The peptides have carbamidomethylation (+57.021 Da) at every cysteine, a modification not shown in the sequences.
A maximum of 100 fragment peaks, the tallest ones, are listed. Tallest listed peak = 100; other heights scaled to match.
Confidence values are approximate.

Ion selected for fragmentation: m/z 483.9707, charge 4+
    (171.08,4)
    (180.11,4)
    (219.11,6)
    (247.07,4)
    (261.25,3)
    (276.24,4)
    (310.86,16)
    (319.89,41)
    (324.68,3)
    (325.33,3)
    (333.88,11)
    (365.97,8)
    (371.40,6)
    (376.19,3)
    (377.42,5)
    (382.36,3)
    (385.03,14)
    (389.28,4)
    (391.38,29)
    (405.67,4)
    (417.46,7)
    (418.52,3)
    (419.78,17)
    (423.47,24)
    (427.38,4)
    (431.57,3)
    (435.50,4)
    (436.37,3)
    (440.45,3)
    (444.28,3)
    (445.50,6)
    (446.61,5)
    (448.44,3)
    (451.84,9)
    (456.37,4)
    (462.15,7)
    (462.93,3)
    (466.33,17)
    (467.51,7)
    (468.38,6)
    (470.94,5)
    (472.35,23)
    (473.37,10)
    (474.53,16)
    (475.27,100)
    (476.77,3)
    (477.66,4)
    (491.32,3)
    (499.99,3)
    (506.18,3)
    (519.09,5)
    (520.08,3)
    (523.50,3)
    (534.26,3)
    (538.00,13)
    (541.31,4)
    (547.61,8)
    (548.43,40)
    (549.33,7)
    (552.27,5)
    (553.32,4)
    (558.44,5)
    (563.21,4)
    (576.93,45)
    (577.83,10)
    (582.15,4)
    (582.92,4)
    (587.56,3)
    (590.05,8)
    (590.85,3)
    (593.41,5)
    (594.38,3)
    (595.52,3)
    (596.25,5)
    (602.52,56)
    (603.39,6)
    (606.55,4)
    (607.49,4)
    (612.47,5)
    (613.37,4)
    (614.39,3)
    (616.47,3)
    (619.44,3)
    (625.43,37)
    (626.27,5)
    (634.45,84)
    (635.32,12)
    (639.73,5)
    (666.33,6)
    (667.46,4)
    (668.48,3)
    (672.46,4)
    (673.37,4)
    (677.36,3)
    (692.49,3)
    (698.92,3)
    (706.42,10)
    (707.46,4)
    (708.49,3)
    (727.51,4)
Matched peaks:
m/z 548.43: y8^2+
m/z 576.93: y9^2+ +G
m/z 385.03: y9^3+
m/z 634.45: y10^2+ +D
m/z 423.47: y10^3+
m/z 472.35: y11^3+ +F
m/z 276.24: b2 +FK
m/z 462.15: b4 +AD
m/z 666.33: b6 +GF
m/z 333.88: b6^2+
m/z 391.38: b7^2+ +D
m/z 419.78: b8^2+ +G
m/z 625.43: y10-H2O^2+
Ranking:
1. FKADGFDGPQEYHYMK (confidence 0.99)
Matched intensity: 35%
Bond coverage: 6 of 15
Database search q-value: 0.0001
Neutral mass: 1931.854 Da

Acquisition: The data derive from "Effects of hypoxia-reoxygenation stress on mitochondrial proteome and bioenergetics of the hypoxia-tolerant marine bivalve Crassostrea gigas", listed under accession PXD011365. The sample under study is from Magallana gigas. Recorded for this sample: material: gill mitochondria; extract: phosphoprotein-enriched mitochondrial proteins. Enzyme used for proteolysis: trypsin. MS2 resolution: low (0.5 m/z tolerance).